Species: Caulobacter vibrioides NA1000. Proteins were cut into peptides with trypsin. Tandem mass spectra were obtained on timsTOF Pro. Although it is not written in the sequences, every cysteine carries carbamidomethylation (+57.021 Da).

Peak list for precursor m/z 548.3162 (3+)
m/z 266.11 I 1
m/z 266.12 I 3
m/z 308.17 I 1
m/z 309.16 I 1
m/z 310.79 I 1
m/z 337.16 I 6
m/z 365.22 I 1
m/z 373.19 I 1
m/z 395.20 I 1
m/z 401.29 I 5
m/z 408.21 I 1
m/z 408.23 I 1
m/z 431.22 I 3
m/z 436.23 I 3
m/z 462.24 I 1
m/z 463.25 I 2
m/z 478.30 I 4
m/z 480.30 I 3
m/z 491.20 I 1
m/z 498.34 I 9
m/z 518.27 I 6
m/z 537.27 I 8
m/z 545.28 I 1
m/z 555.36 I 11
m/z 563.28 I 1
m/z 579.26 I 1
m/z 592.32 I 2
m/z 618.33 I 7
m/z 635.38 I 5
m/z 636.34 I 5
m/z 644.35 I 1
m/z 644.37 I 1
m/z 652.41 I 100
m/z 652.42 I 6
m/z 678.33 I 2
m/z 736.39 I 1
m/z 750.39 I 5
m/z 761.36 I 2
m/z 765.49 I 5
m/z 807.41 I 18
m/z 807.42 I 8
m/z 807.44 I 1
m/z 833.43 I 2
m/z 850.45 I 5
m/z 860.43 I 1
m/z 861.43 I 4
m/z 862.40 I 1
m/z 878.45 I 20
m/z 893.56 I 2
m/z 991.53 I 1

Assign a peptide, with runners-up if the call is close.
AGHAVTVNGAIPGPLIR
ID confidence: 99%

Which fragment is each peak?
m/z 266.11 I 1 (?)
m/z 266.12 I 3 (b_3)
m/z 308.17 I 1 (?)
m/z 309.16 I 1 (a_4)
m/z 310.79 I 1 (?)
m/z 337.16 I 6 (b_4)
m/z 365.22 I 1 (?)
m/z 373.19 I 1 (?)
m/z 395.20 I 1 (b_9-H2O 2+)
m/z 401.29 I 5 (y_3)
m/z 408.21 I 1 (?)
m/z 408.23 I 1 (a_5)
m/z 431.22 I 3 (b_10-NH3 2+)
m/z 436.23 I 3 (b_5)
m/z 462.24 I 1 (?)
m/z 463.25 I 2 (?)
m/z 478.30 I 4 (internal-PGPLI)
m/z 480.30 I 3 (?)
m/z 491.20 I 1 (?)
m/z 498.34 I 9 (y_4)
m/z 518.27 I 6 (?)
m/z 537.27 I 8 (b_6)
m/z 545.28 I 1 (?)
m/z 555.36 I 11 (y_5)
m/z 563.28 I 1 (?)
m/z 579.26 I 1 (?)
m/z 592.32 I 2 (?)
m/z 618.33 I 7 (b_7-H2O)
m/z 635.38 I 5 (y_6-NH3)
m/z 636.34 I 5 (b_7)
m/z 644.35 I 1 (?)
m/z 644.37 I 1 (?)
m/z 652.41 I 100 (y_6)
m/z 652.42 I 6 (?)
m/z 678.33 I 2 (?)
m/z 736.39 I 1 (?)
m/z 750.39 I 5 (b_8)
m/z 761.36 I 2 (?)
m/z 765.49 I 5 (y_7)
m/z 807.41 I 18 (b_9)
m/z 807.42 I 8 (?)
m/z 807.44 I 1 (?)
m/z 833.43 I 2 (?)
m/z 850.45 I 5 (a_10)
m/z 860.43 I 1 (b_10-H2O)
m/z 861.43 I 4 (b_10-NH3)
m/z 862.40 I 1 (?)
m/z 878.45 I 20 (b_10)
m/z 893.56 I 2 (y_9)
m/z 991.53 I 1 (b_11)

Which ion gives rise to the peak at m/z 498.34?
m/z 498.34 is identified as y_4, representing the last 4 residues (PLIR), charge 1+.